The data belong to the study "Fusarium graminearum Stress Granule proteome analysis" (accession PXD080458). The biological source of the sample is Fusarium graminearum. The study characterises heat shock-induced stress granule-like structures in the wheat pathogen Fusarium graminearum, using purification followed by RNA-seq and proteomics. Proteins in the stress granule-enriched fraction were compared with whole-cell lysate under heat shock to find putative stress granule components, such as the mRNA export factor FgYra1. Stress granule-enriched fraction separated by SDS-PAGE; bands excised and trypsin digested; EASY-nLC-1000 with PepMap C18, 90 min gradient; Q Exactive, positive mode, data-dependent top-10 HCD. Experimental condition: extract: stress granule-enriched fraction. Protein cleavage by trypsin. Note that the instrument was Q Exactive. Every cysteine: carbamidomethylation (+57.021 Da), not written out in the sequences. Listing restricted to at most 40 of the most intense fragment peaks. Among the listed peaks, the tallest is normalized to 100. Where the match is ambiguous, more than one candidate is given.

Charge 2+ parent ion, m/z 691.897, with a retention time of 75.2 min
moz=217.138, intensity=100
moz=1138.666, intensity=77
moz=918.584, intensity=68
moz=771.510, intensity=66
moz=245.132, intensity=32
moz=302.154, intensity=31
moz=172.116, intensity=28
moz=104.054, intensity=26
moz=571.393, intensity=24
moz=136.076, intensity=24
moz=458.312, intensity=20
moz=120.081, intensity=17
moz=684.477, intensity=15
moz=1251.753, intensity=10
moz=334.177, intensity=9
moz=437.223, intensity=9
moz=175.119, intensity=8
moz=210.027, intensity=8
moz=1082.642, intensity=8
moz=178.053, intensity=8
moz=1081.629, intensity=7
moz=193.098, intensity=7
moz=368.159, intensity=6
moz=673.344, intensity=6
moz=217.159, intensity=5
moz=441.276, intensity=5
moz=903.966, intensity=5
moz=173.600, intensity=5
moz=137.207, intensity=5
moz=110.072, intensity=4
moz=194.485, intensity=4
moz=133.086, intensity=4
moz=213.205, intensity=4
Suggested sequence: MLGYFSIIGLLR
Confidence: 99%
PTMs: none | Formula: C66H107N15O15S | Calculated mass: 1381.7792 Da | Matched intensity: 81% | Bonds covered: 9 of 11 | From protein: Eukaryotic translation initiation factor 3 subunit L (FUG_LOCUS477576, A0A2H3H2F5) | Precursor neutral mass: 1381.779 Da | Order not fixed by the main ion series: G9-L11
Marked peaks: immonium M at 104.054 | immonium F at 120.081 | immonium Y at 136.076 | y1 at 175.119 | a2 at 217.138 | b2 at 245.132 | b3 at 302.154 | internal-LGY at 334.177 | internal-GYF at 368.159 | y4 at 458.312 | y5 at 571.393 | y6 at 684.477 | y7 at 771.510 | y8 at 918.584 | y10 at 1138.666 | y11 at 1251.753